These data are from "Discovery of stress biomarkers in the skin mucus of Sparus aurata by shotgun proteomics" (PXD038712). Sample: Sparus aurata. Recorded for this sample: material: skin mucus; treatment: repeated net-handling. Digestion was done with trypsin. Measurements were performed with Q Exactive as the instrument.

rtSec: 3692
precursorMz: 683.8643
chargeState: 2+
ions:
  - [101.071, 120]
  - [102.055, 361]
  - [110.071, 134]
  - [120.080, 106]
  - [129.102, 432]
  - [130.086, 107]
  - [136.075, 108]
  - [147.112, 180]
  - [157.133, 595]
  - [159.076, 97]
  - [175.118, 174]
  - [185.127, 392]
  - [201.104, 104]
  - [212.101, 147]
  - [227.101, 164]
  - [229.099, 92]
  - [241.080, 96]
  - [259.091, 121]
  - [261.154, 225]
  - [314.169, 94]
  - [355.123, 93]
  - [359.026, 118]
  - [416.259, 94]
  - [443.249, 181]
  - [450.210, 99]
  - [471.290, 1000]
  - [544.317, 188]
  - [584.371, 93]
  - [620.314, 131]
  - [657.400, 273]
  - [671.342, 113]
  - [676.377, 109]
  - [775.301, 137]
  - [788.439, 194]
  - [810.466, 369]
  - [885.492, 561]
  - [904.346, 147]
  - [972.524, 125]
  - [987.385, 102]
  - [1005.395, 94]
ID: AIEENPEIPLNK
Estimated confidence: very high
Modifications: none; Theoretical neutral mass: 1365.7140 Da; Explained intensity: 48%; Order not shown by the fragments: A1-I2, E4-N5, P6-E7, P9-L10
Peak annotations: 102.055 imm. E; 129.102 y1-H2O; 130.086 y1-NH3; 147.112 y1; 157.133 a2; 185.127 b2; 261.154 y2; 314.169 b3; 471.290 y4; 584.371 y5; 810.466 y7
Looks chimeric with: KGTDDEEETASPMLQIQR [z=3] - 175.118 y1; 416.259 y3; 544.317 y4; 657.400 y5; 775.301 b7; 788.439 y6; 885.492 y7; 904.346 b8; 972.524 y8; 1005.395 b9